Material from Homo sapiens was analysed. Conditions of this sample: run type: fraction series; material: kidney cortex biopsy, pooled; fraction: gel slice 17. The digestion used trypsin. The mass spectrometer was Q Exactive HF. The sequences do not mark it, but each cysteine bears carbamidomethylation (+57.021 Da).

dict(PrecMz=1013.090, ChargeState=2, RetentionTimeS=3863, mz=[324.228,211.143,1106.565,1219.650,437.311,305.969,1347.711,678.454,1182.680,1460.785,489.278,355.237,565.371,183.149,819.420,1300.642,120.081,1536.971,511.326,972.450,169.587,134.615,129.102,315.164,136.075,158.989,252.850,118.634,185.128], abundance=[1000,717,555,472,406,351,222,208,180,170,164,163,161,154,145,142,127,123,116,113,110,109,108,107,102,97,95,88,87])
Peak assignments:
y4: 489.278
y7: 819.420
y10: 1106.565
y11: 1219.650
y12: 1347.711
y13: 1460.785
b2: 211.143
b3: 324.228
b4: 437.311
b5: 565.371
b6: 678.454
a2: 183.149
internal-AL: 185.128
internal-NVT: 315.164
Match: (+26)-LALIQLQISSIKSDNVTR 0.90
Mods: an acetaldehyde adduct on the N-terminus; Share of listed intensity explained: 69%; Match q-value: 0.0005; Protein: Omega-amidase NIT2 (NIT2, Q9NQR4); Position in protein: 6-23; Protein's organism: Homo sapiens; Neutral mass: 2024.165 Da; Stretches of unproven order: L1-A2, S9-I11, K12-D14, N15-R18